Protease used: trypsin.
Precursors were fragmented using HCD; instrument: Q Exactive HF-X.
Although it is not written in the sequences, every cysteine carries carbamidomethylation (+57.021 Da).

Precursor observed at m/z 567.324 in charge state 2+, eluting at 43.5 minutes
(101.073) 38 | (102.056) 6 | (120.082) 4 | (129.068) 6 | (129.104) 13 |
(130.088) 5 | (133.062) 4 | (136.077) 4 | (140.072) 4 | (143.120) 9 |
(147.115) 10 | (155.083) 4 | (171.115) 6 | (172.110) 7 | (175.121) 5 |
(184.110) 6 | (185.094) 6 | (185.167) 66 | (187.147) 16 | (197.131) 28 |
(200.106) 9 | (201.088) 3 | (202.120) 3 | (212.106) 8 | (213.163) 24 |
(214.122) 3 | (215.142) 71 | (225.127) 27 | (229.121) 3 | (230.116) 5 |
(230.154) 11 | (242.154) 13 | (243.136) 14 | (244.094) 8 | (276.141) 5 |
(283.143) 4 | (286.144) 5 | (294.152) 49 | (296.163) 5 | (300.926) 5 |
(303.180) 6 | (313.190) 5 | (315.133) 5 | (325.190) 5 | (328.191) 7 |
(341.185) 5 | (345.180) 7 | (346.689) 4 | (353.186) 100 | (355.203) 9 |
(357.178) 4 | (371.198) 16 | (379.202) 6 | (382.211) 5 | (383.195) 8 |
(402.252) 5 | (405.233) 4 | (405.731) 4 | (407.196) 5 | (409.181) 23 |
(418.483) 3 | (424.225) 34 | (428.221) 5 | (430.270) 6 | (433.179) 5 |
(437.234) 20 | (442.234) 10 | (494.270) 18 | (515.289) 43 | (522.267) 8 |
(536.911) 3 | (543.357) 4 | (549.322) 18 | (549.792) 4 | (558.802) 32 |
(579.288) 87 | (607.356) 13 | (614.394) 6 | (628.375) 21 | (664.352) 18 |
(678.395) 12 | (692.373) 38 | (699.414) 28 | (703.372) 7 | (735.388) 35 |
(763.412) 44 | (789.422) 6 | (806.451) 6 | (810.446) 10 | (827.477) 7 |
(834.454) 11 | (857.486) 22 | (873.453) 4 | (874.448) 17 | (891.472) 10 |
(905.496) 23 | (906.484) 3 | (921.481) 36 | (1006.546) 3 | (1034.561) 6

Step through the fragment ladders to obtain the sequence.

The precursor at m/z 567.324 with charge 2+ has a neutral mass of 1132.633 Da.

Reading the y ions from the C-terminus, with water plus a proton (19.018) as the start:
y1 147.115: +128.097 = K
y2 294.152: +147.037 = M(+15.99)
y4 494.270: +200.118 = a gap (could be L/I + S, or T + V, in either order)
y5 607.356: +113.086 = L/I
y6 678.395: +71.039 = A
y7 806.451: +128.056 = Q
y8 921.481: +115.030 = D
y9 1034.561: +113.080 = L/I
End of the y ladder to MH+: 99.08 = V

b ions: N-terminus first, starting mass one proton (1.007):
b2 213.163: +212.156 = a gap (could be L/I + V, in either order)
b3 328.191: +115.028 = D

Together the steps give VLDQAL(200.118 Da)M[+15.9949]K, with each open stretch written as its mass. Read L as L or I.

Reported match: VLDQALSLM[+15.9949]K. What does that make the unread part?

- SL: calculated 200.116, observed 200.118
The whole peptide comes to 1132.616 Da, against 1132.633 measured.

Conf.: 99%
Assignments:
imm(Q): 101.073
y1-18: 129.104
y1-17: 130.088
y1: 147.115
a2: 185.167
b2: 213.163
y2-64: 230.154
y2-18: 276.141
y2: 294.152
internal QAL: 313.190
internal DQA: 315.133
b3: 328.191
internal LDQA: 428.221
y4-64: 430.270
y4: 494.270
y5-64: 543.357
y5: 607.356
y6-64: 614.394
y6: 678.395
y7-17: 789.422
y7: 806.451
y8-64: 857.486
y8: 921.481
y9: 1034.561
Probably mixed in: ELQALGLDM[+15.9949]K [z=2] - b2 243.136, b3 371.198, y3 409.181, b4 442.234, y4 522.267, y5 579.288, y6 692.373, y7 763.412, y8 891.472